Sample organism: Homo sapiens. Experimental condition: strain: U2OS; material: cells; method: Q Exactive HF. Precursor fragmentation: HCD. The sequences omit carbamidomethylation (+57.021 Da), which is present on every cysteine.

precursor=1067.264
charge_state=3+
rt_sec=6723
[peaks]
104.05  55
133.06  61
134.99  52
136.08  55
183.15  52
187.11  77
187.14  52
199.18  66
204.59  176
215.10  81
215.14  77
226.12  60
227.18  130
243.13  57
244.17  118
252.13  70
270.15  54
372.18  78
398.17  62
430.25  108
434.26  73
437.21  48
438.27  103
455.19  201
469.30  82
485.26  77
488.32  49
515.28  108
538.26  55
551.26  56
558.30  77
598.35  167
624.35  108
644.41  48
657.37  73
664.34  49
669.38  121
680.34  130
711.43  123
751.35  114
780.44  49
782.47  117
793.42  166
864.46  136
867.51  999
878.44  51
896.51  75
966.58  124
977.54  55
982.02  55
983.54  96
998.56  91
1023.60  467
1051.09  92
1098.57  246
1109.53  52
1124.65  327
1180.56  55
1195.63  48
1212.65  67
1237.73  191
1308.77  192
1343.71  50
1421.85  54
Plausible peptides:
1. (+42.01)-ADVKILLEELANSDPKLALTGVPIVQWPK (probable, 85%)
Modifications: acetylation on the N-terminus | Chemical formula: C148H243N35O43 | Calculated monoisotopic mass: 3198.7904 Da | Bonds covered: 11 of 28 | Protein: Lysine-specific demethylase 2A (KDM2A, Q9Y2K7) | Position in protein: 490-518 | Precursor neutral mass: 3198.770 Da
Peak annotations: DV-CO internal (187.11); LT-CO internal (187.14); IL-CO internal (199.18); DV internal (215.10); LT internal (215.14); IL internal (227.18); LE internal (243.13); y2 (244.17); LEE internal (372.18); y3 (430.25); y7++ (434.26); PIVQ internal (438.27); ILLE internal (469.30); LLEE internal (485.26); y4 (558.30); PIVQW internal (624.35); y5 (657.37); y13++ (711.43); y7 (867.51); y8 (966.58); y9 (1023.60); y10 (1124.65); y11 (1237.73); y12 (1308.77); y13 (1421.85)